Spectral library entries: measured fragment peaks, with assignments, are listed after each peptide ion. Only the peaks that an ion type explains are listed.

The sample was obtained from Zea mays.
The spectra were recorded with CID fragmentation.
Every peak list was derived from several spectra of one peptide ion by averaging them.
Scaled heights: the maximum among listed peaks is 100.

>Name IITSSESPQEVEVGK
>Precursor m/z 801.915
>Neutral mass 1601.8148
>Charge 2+
| m/z (Th) | rel. int. | ion |
| :--- | :--- | :--- |
| 199.177 | 28 | a2 |
| 227.172 | 26 | b2 |
| 303.197 | 19 | y3 |
| 328.217 | 21 | b3 |
| 397.237 | 17 | b4-H2O |
| 415.247 | 11 | b4 |
| 432.239 | 37 | y4 |
| 484.269 | 20 | b5-H2O |
| 531.305 | 22 | y5 |
| 583.262 | 11 | int PQEVE |
| 613.309 | 26 | b6-H2O |
| 631.320 | 32 | b6 |
| 660.346 | 14 | y6 |
| 679.815 | 14 | y13-H2O(2+) |
| 682.329 | 15 | int PQEVEV |
| 688.820 | 76 | y13(2+) |
| 700.339 | 19 | b7-H2O |
| 718.351 | 37 | b7 |
| 745.362 | 16 | y14(2+) |
| 792.897 | 39 | precursor-H2O(2+) |
| 793.398 | 43 | precursor-H2O(2+) iso1 |
| 885.456 | 100 | y8 |
| 972.486 | 89 | y9 |
| 1072.498 | 12 | b10 |
| 1101.528 | 35 | y10 |
| 1171.569 | 15 | b11 |
| 1188.559 | 31 | y11 |
| 1275.589 | 33 | y12 |
| 1376.640 | 52 | y13 |
Est. probability: 99%